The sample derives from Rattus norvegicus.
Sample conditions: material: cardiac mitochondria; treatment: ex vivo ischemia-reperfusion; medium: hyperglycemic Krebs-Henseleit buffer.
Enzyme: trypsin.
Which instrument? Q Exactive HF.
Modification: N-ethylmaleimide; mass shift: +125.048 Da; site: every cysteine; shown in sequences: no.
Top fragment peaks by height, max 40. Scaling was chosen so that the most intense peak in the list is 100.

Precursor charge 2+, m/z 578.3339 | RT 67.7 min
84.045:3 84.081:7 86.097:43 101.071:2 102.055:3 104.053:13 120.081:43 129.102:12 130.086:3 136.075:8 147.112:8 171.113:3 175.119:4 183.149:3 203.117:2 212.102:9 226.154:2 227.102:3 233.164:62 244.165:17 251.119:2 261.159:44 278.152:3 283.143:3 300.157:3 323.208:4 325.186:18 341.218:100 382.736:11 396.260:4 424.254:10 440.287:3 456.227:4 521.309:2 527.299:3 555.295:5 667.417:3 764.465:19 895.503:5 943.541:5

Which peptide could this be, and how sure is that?
LFMPNLVPPK
Assignment confidence: 0.99

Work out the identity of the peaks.
84.08 is imm. K-NH3; 86.10 is imm. L/I; 104.05 is imm. M; 120.08 is imm. F; 129.10 is y1-H2O; 130.09 is y1-NH3; 147.11 is y1; 212.10 is internal-PN; 226.15 is y2-H2O; 233.16 is a2; 244.17 is y2; 261.16 is b2; 323.21 is y3-H2O; 325.19 is internal-PNL; 341.22 is y3; 382.74 is y7++; 424.25 is internal-PNLV; 440.29 is y4; 456.23 is internal-MPNL; 521.31 is internal-PNLVP; 667.42 is y6; 764.47 is y7; 895.50 is y8

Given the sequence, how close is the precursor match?
Theoretical m/z 578.3334; mass error +0.9 ppm.